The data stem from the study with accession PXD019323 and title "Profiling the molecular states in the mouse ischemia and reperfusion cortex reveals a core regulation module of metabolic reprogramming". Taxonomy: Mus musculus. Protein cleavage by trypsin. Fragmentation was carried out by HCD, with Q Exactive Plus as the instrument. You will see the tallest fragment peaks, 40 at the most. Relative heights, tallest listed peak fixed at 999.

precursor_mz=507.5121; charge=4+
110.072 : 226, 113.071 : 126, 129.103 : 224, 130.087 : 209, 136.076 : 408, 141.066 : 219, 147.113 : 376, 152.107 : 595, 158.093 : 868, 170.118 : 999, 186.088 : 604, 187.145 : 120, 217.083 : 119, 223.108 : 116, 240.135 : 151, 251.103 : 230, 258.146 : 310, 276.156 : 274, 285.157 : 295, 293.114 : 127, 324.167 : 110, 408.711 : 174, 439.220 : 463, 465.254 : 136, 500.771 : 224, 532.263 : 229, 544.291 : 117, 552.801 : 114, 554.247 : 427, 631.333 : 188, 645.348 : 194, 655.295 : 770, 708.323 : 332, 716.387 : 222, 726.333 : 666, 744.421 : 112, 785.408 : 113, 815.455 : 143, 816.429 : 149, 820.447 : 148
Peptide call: NAVSVHHALASK(hib)ATDYEK, 0.90
Mods: hydroxyisobutyrylation on K12 | Elemental formula: C88H139N25O30 | Precursor mass error: +3.6 ppm | Explained intensity: 64% | Species: Mus musculus | Neutral mass: 2026.019 Da | Order not fixed by the main ion series: N1-A2, S4-A8
Peak identities:
147.113: y1
276.156: y2
439.220: y3
554.247: y4
655.295: y5
726.333: y6
186.088: b2
285.157: b3
408.711: b8++
465.254: b9++
500.771: b10++
544.291: b11++
129.103: y1-H2O
130.087: y1-NH3
258.146: y2-H2O
708.323: y6-H2O
158.093: a2
217.083: int TD
293.114: int YE
324.167: int SVH
110.072: imm(H)
136.076: imm(Y)